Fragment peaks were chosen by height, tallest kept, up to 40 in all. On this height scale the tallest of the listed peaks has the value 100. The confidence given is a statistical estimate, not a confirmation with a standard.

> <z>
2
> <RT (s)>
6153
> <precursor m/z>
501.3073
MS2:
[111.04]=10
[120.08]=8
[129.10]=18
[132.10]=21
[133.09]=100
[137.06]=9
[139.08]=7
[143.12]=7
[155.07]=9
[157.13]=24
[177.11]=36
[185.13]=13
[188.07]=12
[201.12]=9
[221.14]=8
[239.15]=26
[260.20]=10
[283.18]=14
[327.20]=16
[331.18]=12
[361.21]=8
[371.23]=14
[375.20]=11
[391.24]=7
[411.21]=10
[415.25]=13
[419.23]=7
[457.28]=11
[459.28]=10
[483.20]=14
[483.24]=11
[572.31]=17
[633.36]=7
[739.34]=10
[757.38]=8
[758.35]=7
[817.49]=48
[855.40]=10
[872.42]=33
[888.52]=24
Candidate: LAAIEIMKL, 99%
Monoisotopic mass: 1000.5991 Da
Precursor mass error: +1.0 ppm
Intensity explained: 24%
Ions assigned: 132.10 y1; 157.13 a2; 185.13 b2; 260.20 y2; 391.24 y3; 633.36 y5; 817.49 y7; 888.52 y8

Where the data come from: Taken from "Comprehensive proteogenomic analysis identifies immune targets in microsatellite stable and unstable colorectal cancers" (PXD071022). The sample comes from Homo sapiens. The peptides were not produced by a protease digestion step. Instrument = Orbitrap Ascend.